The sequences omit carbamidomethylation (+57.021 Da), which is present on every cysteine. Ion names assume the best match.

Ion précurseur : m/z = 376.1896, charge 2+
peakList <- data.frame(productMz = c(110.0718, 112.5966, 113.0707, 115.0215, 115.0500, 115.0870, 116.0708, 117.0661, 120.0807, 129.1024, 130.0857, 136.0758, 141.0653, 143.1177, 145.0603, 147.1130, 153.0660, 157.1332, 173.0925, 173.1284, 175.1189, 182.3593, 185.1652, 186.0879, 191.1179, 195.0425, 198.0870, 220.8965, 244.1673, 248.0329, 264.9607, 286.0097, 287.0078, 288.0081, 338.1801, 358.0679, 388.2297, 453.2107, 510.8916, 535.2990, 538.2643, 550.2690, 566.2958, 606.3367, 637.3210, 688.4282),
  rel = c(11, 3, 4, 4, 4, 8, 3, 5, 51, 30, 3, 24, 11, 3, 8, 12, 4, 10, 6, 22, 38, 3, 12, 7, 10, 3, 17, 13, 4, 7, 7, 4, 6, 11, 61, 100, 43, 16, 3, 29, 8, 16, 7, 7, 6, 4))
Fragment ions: 175.12 [y1], 338.18 [y2], 453.21 [y3], 566.30 [y4], 637.32 [y5], 115.05 [b2], 186.09 [b3], 136.08 [Y immonium]
What it could be:
  GGALDYR, probability 0.99
Modified residues: none
Share of listed intensity explained: 24%

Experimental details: The protease used was trypsin. The data come from Orbitrap Fusion. Peaks come from MaxQuant's processed lists, in which most multiply charged fragments are given as 1+.